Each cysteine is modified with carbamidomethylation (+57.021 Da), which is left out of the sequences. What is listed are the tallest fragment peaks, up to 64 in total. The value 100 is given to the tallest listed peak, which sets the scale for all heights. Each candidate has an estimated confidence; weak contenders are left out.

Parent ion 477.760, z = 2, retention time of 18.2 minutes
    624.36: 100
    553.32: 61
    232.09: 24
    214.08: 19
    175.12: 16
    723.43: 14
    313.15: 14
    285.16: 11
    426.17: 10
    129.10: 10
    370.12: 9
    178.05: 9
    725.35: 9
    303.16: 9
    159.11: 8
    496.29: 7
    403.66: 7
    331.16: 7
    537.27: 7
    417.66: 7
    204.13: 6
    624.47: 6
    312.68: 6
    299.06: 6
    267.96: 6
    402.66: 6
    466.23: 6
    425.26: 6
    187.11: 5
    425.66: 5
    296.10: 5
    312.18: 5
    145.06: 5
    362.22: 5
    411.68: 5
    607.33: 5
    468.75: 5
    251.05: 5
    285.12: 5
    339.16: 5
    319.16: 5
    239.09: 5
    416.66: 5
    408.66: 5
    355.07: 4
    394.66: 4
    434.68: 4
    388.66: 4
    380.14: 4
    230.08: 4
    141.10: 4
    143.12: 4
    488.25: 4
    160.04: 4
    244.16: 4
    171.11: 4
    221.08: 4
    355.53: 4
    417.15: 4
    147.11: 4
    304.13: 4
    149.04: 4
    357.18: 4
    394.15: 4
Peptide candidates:
- SGSVAGALHR (99%)
Chemical formula: C39H67N15O13
Calculated mass: 953.5043 Da
Bonds covered: 8 of 9
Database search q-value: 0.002
Precursor neutral mass: 953.505 Da
Termini: one end was not made by the enzyme
Peaks accounted for:
y1	175.12
y2	312.18
y3	425.26
y4	496.29
y5	553.32
y6	624.36
y6^2	312.68
y7	723.43
y7^2	362.22
b2	145.06
b3	232.09
b4	331.16
y6-17	607.33
b3-18	214.08
b4-18	313.15
a4	303.16
int. VA-28	143.12
int. SV-28	159.11
int. VA	171.11
int. SV	187.11

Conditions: Digestion of the proteins employed trypsin. Fragment spectra were generated by HCD and measured on LTQ Orbitrap Elite.